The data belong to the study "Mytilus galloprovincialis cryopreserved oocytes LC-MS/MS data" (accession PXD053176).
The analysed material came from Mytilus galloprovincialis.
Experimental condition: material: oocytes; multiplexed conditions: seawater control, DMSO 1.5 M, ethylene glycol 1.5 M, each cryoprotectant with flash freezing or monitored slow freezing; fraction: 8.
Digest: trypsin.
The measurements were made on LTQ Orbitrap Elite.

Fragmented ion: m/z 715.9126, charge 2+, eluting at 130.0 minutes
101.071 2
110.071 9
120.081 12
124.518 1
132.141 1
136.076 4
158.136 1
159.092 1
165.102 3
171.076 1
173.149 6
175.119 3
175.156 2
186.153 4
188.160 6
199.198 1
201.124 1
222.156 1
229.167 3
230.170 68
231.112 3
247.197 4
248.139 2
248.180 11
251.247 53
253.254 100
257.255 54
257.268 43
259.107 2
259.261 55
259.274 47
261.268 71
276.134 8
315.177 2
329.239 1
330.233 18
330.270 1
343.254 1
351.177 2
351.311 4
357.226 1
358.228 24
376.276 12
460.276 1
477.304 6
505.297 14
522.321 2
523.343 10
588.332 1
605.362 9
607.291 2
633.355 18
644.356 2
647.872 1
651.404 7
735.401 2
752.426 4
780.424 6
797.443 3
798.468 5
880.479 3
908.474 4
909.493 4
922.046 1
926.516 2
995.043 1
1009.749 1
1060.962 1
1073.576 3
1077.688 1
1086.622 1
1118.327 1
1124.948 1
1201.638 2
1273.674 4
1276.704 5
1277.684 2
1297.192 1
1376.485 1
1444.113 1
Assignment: [TMT6plex]-QFQFQFK[TMT6plex]
Reliability: 0.99
Formula: C64[13C]8H105N13[15N]2O15; Theoretical neutral mass: 1429.8124 Da; Share of listed intensity explained: 28%; Backbone bonds with an ion: 6 of 6; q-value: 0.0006; Observed mass: 1429.811 Da
Assigned peaks: 376.276: y(1), 523.343: y(2), 651.404: y(3), 798.468: y(4), 358.228: b(1), 505.297: b(2), 633.355: b(3), 780.424: b(4), 908.474: b(5), 330.233: a(1), 477.304: a(2), 605.362: a(3), 752.426: a(4), 101.071: imm(Q), 120.081: imm(F), 230.170: tag ion